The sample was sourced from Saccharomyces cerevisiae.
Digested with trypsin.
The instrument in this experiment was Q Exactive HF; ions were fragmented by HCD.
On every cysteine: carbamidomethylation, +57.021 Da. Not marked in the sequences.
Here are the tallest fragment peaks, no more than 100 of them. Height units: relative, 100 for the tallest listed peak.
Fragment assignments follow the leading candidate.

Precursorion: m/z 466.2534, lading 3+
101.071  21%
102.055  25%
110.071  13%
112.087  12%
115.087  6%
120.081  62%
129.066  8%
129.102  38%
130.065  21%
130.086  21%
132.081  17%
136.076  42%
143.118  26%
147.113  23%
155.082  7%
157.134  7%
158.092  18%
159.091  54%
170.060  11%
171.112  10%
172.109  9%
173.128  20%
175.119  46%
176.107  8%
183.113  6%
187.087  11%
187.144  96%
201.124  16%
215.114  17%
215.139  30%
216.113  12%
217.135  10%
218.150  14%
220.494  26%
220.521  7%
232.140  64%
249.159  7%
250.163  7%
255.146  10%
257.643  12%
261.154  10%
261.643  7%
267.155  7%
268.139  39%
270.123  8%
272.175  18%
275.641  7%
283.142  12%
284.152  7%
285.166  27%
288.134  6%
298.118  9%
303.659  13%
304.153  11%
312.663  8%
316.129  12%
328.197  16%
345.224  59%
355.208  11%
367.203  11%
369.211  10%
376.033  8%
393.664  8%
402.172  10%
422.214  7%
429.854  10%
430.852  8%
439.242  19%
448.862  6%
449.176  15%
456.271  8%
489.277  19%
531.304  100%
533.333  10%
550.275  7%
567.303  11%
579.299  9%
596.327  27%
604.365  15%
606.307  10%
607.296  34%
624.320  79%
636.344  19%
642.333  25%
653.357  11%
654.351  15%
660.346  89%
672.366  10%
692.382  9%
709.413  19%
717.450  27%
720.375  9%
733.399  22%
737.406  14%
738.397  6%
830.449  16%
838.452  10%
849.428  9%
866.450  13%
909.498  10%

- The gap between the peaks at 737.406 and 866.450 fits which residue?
  Difference 129.044, in line with glutamate (E) (residue mass 129.043).

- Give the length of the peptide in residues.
  It contains 12 residues.

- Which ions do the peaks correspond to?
  - y1, 175.12
- y2, 232.14
- y3, 345.22
- y4, 531.30
- y5, 660.35
- y7, 830.45
- b2, 285.17
- b4, 439.24
- b5, 567.30
- b5++, 284.15
- b6, 624.32
- b6++, 312.66
- b7, 737.41
- b7++, 369.21
- b8, 866.45
- y1-NH3, 158.09
- y2-NH3, 215.11
- y3-NH3, 328.20
- y4-NH3++, 257.64
- y5-H2O, 642.33
- b2-H2O, 267.16
- b2-NH3, 268.14
- b4-NH3, 422.21
- b5-NH3, 550.28
- b5-NH3++, 275.64
- b6-H2O, 606.31
- b6-NH3, 607.30
- b6-H2O++, 303.66
- b6-NH3++, 304.15
- b7-NH3, 720.38
- b8-NH3, 849.43
- a1, 101.07
- a6, 596.33
- a7, 709.41
- a8, 838.45
- int. GL-CO, 143.12
- int. PG, 155.08
- int. GL, 171.11
- int. PGQ, 283.14
- int. EW-CO, 288.13
- int. EW-H2O, 298.12
- int. EW, 316.13
- Imm-E, 102.06
- Imm-R-NH3, 112.09
- Imm-W, 159.09

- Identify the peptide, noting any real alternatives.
  QRPGQGLEWIGR (confidence 99%)

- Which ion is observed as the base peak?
  m/z: 531.304 | Ion: y4 | Description: the last 4 residues (WIGR), charge 1+

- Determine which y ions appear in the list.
  y1, y2, y3, y4, y5 and y7.